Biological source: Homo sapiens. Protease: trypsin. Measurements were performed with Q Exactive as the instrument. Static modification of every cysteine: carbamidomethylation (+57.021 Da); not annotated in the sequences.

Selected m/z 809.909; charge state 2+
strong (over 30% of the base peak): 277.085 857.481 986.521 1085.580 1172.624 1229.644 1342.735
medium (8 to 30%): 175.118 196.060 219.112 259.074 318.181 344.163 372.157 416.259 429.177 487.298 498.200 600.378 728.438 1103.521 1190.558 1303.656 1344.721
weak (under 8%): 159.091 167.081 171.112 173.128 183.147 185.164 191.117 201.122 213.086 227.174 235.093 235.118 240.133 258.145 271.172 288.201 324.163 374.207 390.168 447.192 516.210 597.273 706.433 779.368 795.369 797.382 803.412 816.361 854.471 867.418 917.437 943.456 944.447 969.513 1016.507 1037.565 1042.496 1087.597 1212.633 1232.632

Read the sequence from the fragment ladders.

For the precursor at m/z 809.909 in charge state 2+, the neutral mass is 1617.803 Da.

Here is the y series, read from the C-terminus and starting from water plus a proton (19.018):
y1 175.118: +156.100 = R
y2 288.201: +113.083 = L/I
y3 416.259: +128.058 = Q
y4 487.298: +71.039 = A
y5 600.378: +113.080 = L/I
y6 728.438: +128.060 = Q
y7 857.481: +129.043 = E
y8 986.521: +129.040 = E
y9 1085.580: +99.059 = V
y10 1172.624: +87.044 = S
y11 1229.644: +57.020 = G
y12 1342.735: +113.091 = L/I
Delta mass, final y ion to intact peptide (MH+): 276.08 = a gap consistent with E + M(+15.99)

b ladder, read from the N-terminal end, beginning with a proton (1.007):
b2 277.085: +276.078 = a gap consistent with E + M(+15.99)
b3 390.168: +113.083 = L/I
b4 447.192: +57.024 = G

Together the steps give (276.078 Da)LGSVEEQLAQLR, with each open stretch written as its mass. Mass does not tell L from I, so L stands for either.

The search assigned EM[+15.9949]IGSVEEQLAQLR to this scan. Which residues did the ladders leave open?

EM[+15.9949] accounts for the 276.078 gap (calc. 276.078).
Total: 1617.803 Da calculated, 1617.803 Da from the precursor.

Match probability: 99%
Peak assignments:
internal-IG 171.112
y_1 175.118
b_2-CH4SO 213.086
internal-IGS-H2O 240.133
internal-IGS 258.145
b_2-H2O 259.074
y_2-NH3 271.172
b_2 277.085
y_2 288.201
b_3-H2O 372.157
b_3 390.168
y_3 416.259
b_4-H2O 429.177
b_4 447.192
y_4 487.298
b_5-H2O 516.210
y_5 600.378
y_6 728.438
y_7 857.481
y_8 986.521
y_9 1085.580
y_10 1172.624
y_11 1229.644
y_12 1342.735